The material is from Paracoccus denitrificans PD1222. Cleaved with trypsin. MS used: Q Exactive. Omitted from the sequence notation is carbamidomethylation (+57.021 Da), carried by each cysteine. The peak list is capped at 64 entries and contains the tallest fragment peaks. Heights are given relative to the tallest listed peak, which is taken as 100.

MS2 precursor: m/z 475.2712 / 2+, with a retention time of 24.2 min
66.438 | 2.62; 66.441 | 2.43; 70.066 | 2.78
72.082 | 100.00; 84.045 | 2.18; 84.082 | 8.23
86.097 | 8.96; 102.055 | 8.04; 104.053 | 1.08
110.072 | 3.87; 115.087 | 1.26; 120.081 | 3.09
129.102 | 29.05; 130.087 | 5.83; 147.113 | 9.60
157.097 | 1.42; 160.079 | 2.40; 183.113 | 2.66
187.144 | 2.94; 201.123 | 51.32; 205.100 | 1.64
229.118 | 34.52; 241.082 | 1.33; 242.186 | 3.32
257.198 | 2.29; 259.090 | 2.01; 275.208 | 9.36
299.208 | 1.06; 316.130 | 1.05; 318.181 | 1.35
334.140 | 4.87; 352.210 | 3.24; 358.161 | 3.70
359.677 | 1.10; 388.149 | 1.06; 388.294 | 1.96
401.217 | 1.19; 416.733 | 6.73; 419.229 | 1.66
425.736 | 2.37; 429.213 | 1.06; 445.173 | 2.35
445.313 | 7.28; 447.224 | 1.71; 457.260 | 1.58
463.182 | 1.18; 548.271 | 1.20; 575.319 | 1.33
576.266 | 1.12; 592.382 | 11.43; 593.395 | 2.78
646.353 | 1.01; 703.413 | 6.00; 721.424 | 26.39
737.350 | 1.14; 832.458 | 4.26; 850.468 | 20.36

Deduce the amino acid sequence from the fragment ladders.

Neutral mass 948.528 Da (precursor m/z 475.2712, 2+).

y series, read from the C-terminus, beginning at water plus a proton (19.018):
y1 147.113: +128.095 = K
y2 275.208: +128.095 = K
y3 388.294: +113.086 = L/I
y4 445.313: +57.019 = G
y5 592.382: +147.069 = F
y6 721.424: +129.042 = E
y7 850.468: +129.044 = E
Whole peptide (MH+) minus the last y ion: 99.07 = V

Starting from a proton (1.007), the b series reads from the N-terminus:
b2 229.118: +228.111 = a gap that fits D + L/I, or E + V, or M + P (order open)
b3 358.161: +129.043 = E

The peptide that matches is VEEFGLKK, with a calculated mass of 948.528 Da. The ladders do not distinguish L from I.

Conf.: 99%
Fragment ions:
72.08: immonium V
84.05: immonium E-H2O
84.08: immonium K-NH3
86.10: immonium L/I
102.06: immonium E
120.08: immonium F
129.10: y1-H2O
130.09: y1-NH3
147.11: y1
201.12: a2
229.12: b2
242.19: internal LK
257.20: y2-H2O
275.21: y2
299.21: internal GLK
316.13: internal EFG-H2O
318.18: internal FGL
334.14: internal EFG
352.21: y6-H2O++
358.16: b3
388.29: y3
416.73: y7-H2O++
425.74: y7++
445.31: y4
447.22: internal EFGL
463.18: internal EEFG
592.38: y5
703.41: y6-H2O
721.42: y6
832.46: y7-H2O
850.47: y7